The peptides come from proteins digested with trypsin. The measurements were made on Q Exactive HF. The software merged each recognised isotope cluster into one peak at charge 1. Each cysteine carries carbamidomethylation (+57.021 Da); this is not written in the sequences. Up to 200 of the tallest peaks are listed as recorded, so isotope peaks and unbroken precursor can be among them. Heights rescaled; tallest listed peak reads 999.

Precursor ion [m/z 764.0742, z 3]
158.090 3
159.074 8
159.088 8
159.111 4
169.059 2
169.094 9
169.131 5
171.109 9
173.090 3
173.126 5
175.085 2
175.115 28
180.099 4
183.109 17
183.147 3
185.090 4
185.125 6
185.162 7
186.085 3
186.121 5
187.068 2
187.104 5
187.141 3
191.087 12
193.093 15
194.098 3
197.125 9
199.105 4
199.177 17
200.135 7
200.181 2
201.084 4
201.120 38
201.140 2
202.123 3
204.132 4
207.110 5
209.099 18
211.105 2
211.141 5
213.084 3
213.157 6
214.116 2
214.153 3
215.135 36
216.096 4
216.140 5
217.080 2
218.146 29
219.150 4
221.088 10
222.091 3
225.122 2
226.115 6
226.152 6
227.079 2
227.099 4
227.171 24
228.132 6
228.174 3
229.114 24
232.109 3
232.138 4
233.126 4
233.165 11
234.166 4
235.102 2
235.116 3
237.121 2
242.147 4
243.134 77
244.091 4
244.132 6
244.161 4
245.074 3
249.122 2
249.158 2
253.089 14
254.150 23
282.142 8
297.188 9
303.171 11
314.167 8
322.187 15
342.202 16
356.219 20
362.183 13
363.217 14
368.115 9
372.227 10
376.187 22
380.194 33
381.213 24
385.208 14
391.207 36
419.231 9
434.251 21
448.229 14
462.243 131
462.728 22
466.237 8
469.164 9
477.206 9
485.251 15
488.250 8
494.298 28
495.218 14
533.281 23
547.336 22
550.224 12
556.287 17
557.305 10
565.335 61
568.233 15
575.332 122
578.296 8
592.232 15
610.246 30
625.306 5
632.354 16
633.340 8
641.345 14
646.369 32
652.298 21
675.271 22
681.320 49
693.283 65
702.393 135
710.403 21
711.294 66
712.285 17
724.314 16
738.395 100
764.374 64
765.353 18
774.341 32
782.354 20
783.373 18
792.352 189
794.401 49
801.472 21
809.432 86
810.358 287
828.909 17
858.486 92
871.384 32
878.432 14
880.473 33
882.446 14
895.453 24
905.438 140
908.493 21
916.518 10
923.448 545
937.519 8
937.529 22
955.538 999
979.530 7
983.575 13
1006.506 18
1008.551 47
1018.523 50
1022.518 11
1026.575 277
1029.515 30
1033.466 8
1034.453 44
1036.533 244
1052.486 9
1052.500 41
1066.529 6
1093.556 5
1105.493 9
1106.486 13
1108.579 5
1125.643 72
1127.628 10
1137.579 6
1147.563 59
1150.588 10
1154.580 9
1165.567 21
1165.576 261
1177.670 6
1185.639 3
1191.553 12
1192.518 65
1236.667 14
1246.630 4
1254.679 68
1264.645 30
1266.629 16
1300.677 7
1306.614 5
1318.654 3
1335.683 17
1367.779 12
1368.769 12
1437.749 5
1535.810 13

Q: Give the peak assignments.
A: y3 = 381.21, y4 = 494.30, y5 = 565.34, y6 = 702.39, y8 = 858.49, y9 = 955.54, y10 = 1026.58, y11 = 1125.64, y12 = 1254.68, y13 = 1367.78, b2 = 243.13, b3 = 380.19, b4 = 495.22, b5 = 610.25, b6 = 711.29, b7 = 810.36, b8 = 923.45, b9 = 1036.53, b10 = 1165.58, b11 = 1264.65, b12 = 1335.68, y12-H2O = 1236.67, b2-H2O = 225.12, b3-H2O = 362.18, b4-H2O = 477.21, b5-H2O = 592.23, b6-H2O = 693.28, b7-H2O = 792.35, b8-H2O = 905.44, b9-H2O = 1018.52, b10-H2O = 1147.56, b11-H2O = 1246.63, a8 = 895.45, a10 = 1137.58, internal DT = 217.08, internal PGV = 254.15, internal HAL = 322.19, internal LEV = 342.20, internal LLE = 356.22, internal PGVH = 391.21, internal ALYA = 419.23, internal HALY = 485.25, internal PGVHAL = 575.33

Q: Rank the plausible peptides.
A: EIHDDTVLLEVAPGVHALYAK
P(correct): 99%

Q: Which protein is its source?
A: Preprotein translocase subunit YajC (SRIMR7_34230, A0ABY3ZA70), residues 55 to 75.

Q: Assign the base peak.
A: The peak at m/z 955.538 is assigned to y9, which represents the last 9 residues (PGVHALYAK), charge 1+.